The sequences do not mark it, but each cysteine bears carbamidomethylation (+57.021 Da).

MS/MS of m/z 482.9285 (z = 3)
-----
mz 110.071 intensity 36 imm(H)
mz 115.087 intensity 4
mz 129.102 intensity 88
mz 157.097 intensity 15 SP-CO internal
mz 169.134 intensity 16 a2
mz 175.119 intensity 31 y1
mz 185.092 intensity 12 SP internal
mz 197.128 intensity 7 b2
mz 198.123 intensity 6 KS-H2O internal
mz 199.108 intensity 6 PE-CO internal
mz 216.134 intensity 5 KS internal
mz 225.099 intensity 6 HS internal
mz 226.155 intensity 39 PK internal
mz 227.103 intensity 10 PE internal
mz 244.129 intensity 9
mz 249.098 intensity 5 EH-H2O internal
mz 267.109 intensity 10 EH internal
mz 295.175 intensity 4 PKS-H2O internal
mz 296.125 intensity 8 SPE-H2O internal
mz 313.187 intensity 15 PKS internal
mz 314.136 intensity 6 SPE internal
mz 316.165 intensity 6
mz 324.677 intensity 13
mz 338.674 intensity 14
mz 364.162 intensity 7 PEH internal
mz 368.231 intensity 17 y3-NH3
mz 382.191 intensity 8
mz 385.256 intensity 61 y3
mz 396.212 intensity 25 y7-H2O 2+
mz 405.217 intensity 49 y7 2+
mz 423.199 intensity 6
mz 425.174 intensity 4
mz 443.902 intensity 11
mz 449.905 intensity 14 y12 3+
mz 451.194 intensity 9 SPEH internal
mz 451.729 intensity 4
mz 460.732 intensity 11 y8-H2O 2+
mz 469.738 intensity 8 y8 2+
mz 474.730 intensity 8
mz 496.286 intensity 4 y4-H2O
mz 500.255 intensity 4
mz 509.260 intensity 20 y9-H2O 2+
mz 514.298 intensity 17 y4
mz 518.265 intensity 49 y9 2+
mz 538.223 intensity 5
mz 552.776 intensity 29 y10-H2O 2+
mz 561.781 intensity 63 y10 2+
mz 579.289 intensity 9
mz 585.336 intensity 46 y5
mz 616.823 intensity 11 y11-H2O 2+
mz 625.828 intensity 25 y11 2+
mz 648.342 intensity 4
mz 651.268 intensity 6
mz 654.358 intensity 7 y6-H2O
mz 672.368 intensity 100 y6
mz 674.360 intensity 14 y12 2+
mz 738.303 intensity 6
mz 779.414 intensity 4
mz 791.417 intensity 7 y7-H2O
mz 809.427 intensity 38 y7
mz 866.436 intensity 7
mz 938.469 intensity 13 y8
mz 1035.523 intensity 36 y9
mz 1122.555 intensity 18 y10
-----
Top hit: VPKSPEHSAEPIR (confident, 99%)
Formula: C63H103N19O20
Precursor error: +0.7 ppm
Matched intensity: 81%
Observed mass: 1445.764 Da
Order taken from the database: P11-I12

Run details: The sample: run type: standard. Fragmentation mode: HCD. Origin: chemical peptide synthesis.